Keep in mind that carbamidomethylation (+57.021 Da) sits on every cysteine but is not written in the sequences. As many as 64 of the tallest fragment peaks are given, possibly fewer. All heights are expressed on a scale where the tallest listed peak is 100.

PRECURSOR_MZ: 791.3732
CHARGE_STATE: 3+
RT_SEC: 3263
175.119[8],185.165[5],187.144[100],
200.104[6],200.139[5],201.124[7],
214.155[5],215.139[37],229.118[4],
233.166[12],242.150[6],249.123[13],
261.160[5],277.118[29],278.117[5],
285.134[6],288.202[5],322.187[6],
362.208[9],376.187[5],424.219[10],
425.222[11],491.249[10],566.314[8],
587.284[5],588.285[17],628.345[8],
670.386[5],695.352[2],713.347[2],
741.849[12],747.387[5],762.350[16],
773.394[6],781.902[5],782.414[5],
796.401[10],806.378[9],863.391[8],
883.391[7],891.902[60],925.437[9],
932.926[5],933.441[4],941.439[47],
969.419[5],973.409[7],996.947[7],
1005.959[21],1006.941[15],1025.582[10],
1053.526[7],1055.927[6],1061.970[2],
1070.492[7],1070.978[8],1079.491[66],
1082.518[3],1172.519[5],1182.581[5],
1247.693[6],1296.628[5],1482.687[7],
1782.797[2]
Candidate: TIFEVGNEGNEEKETEMIFR - 0.99
PTMs: none
Chemical formula: C102H158N26O37S
Mass error: -1.0 ppm
Bond coverage: 15 of 19
Source protein: Protein sleepless (PSYICH_LOCUS15076, A0A9P0GIP3)
Species: Psylliodes chrysocephalus
Measured neutral mass: 2371.098 Da
Annotation:
  175.119 y1
  187.144 a2
  201.124 int. EV-CO
  215.139 b2
  229.118 int. EV
  233.166 int. IF-CO
  249.123 int. FE-CO
  261.160 int. IF
  277.118 int. FE
  322.187 y2
  362.208 b3
  376.187 int. FEV
  491.249 b4
  566.314 y4
  695.352 y5
  741.849 y12++
  796.401 y6
  806.378 y13++
  863.391 y14++
  883.391 y15-NH3++
  891.902 y15++
  925.437 y7
  932.926 y16-NH3++
  941.439 y16++
  969.419 b17++
  996.947 y17-H2O++
  1005.959 y17++
  1070.492 y18-H2O++
  1070.978 y18-NH3++
  1079.491 y18++
  1172.519 b11-H2O
  1182.581 y9
  1482.687 y12
  1782.797 y15

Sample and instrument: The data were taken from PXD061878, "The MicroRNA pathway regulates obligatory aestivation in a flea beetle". Taxonomy: Psylliodes chrysocephalus. Proteins were proteolysed with trypsin. The mass spectrometer used was Q Exactive, with HCD as the fragmentation method.